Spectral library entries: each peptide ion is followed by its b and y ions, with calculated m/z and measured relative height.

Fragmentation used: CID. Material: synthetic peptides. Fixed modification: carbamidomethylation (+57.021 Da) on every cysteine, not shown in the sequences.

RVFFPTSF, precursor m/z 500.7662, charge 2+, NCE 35
166.086	29	y1
253.118	22	y2
256.177	2	b2
354.166	11	y3
374.711	3	b6^2
403.245	5	b3
418.227	100	b7^2
451.219	34	y4
550.314	40	b4
598.287	8	y5
647.366	2	b5
745.356	3	y6
748.414	26	b6
835.446	45	b7

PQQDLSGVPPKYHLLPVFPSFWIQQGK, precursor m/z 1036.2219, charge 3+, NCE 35
354.177	5	b3
453.745	1	y7^2
460.251	1	y4
469.204	15	b4
545.788	2	y9^2
582.288	7	b5
619.322	3	y10^2
669.320	4	b6
717.382	9	y12^2
724.370	6	b13^2
726.342	3	b7
759.415	4	y6
773.924	2	y13^2
780.912	12	b14^2
825.410	33	b8
830.466	2	y14^2
837.454	88	b15^2
885.981	3	b16^2
898.996	4	y15^2
906.483	4	y7
922.463	4	b9
935.515	16	b17^2
980.528	4	y16^2
993.515	6	y8
1009.049	23	b18^2
1019.516	2	b10
1044.575	1	y17^2
1057.575	1	b19^2
1090.568	33	y9
1093.101	6	y18^2
1141.628	100	y19^2
1147.611	2	b11
1174.625	3	b21^2
1191.162	6	y20^2
1219.673	19	y21^2
1237.636	25	y10
1263.189	7	y22^2
1267.665	3	b22^2
1310.674	1	b12
1319.731	11	y23^2
1324.207	7	b23^2
1336.705	4	y11
1377.244	4	y24^2
1433.758	91	y12
1441.274	5	y25^2
1447.733	2	b13
1452.266	3	b25^2
1480.776	2	b26^2
1546.842	15	y13
1560.817	1	b14
1659.926	2	y14
1673.901	5	b15

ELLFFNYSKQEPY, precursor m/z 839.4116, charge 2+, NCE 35
279.134	48	y2
356.218	3	b3
408.177	3	y3
503.286	3	b4
536.235	2	y4
571.798	2	b9^2
635.827	3	b10^2
650.355	4	b5
661.806	5	y10^2
664.330	10	y5
700.348	10	b11^2
718.348	9	y11^2
748.875	11	b12^2
751.362	18	y6
764.398	3	b6
774.890	6	y12^2
914.425	7	y7
927.461	5	b7
1014.493	5	b8
1028.468	12	y8
1142.588	9	b9
1175.537	14	y9
1270.647	8	b10
1322.605	6	y10
1399.689	100	b11
1435.689	2	y11

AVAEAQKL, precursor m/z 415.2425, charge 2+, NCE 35
132.102	5	y1
171.113	27	b2
242.150	6	b3
260.197	8	y2
330.190	10	y6^2
349.695	18	b7^2
371.193	13	b4
379.724	100	y7^2
388.255	6	y3
442.230	3	b5
459.293	12	y4
570.288	9	b6
588.335	12	y5
659.372	83	y6
698.383	21	b7
758.441	3	y7